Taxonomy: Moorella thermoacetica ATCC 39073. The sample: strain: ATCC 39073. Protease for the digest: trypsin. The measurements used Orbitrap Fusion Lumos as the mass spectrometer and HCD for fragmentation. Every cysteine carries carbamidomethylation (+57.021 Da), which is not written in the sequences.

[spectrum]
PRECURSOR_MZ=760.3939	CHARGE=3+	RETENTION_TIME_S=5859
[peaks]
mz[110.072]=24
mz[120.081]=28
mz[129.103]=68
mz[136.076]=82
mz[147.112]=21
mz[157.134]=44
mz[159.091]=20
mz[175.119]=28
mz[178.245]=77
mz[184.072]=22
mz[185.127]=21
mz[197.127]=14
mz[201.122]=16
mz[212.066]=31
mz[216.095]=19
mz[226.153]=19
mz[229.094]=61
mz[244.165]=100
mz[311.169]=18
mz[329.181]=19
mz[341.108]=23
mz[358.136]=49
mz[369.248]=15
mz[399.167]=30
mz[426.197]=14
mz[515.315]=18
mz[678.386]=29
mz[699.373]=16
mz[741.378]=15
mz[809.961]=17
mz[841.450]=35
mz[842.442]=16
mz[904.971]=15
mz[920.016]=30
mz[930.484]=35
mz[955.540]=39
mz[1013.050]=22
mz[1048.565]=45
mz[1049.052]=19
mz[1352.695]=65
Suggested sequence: NNELNTIKPWDIYYASLPK, probability 99%
Precursor error: -1.5 ppm; Share of listed intensity explained: 56%; Source protein: Uncharacterized protein (Moth_0318, Q2RLN7); Location: 62-80; Species: Moorella thermoacetica; Measured neutral mass: 2278.160 Da
Labelled peaks: 147.112: y1, 244.165: y2, 515.315: y5, 678.386: y6, 841.450: y7, 1352.695: y11, 904.971: y15++, 229.094: b2, 358.136: b3, 129.103: y1-H2O, 226.153: y2-H2O, 212.066: b2-NH3, 341.108: b3-NH3, 201.122: SL internal, 311.169: LNT-H2O internal, 329.181: LNT internal, 399.167: PWD internal, 136.076: immonium Y, 159.091: immonium W